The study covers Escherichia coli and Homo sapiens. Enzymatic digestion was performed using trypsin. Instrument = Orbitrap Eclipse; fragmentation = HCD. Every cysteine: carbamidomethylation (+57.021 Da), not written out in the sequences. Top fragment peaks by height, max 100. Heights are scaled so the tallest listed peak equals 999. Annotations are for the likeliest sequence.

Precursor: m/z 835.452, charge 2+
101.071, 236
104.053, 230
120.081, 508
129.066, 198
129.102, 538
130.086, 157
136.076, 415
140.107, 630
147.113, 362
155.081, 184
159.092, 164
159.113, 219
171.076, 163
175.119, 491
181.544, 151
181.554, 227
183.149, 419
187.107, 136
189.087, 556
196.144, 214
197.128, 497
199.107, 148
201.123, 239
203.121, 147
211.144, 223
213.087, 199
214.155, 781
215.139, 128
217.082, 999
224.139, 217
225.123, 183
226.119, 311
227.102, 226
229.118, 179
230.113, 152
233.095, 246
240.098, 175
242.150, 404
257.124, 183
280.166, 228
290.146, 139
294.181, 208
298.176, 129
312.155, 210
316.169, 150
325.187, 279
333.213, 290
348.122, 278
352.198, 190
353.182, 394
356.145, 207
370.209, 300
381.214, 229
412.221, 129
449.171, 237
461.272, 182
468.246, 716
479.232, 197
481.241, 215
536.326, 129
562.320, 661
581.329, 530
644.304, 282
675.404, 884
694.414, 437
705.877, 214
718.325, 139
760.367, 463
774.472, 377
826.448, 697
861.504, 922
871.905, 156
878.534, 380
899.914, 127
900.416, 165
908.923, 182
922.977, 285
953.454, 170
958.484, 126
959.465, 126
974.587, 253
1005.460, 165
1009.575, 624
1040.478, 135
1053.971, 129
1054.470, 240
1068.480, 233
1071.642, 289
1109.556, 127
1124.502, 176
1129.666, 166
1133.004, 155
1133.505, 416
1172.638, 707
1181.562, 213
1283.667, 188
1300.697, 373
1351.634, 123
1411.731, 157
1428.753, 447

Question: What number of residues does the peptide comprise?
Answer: 13 residues in total.

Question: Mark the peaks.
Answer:
y1 +K: 147.113
y2 +F: 294.181
y3 +S: 381.214
y4 +S: 468.246
y5 +I: 581.329
y6 +I: 694.414
y7 +K(prop): 878.534
y8 +M: 1009.575
y9 +Y: 1172.638
y10 +Q: 1300.697
y11 +Q: 1428.753
b2 +QI: 242.150
b3 +Q: 370.209
y1-H2O: 129.102
y1-NH3: 130.086
y7-NH3: 861.504
y10-NH3: 1283.667
y11-NH3: 1411.731
y11-H2O 2+: 705.877
b2-H2O: 224.139
b2-NH3: 225.123
b3-H2O: 352.198
b3-NH3: 353.182
b4-NH3: 481.241
b5-NH3: 644.304
b7-H2O: 958.484
b7-NH3: 959.465
a1: 101.071
a2: 214.155
precursor-H2O 2+: 826.448
internal-IS: 201.123
internal-QQ: 257.124
internal-MK(prop): 316.169
internal-YMK(prop): 479.232
imm(M): 104.053
imm(F): 120.081
imm(Y): 136.076

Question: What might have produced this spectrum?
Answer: QIQQYMK(prop)IISSFK
Certainty: probable, 90%
Close rivals: none found

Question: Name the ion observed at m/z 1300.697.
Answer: The ion observed at m/z 1300.697 is y10. It represents the last 10 residues (QYMKIISSFK), charge 1+.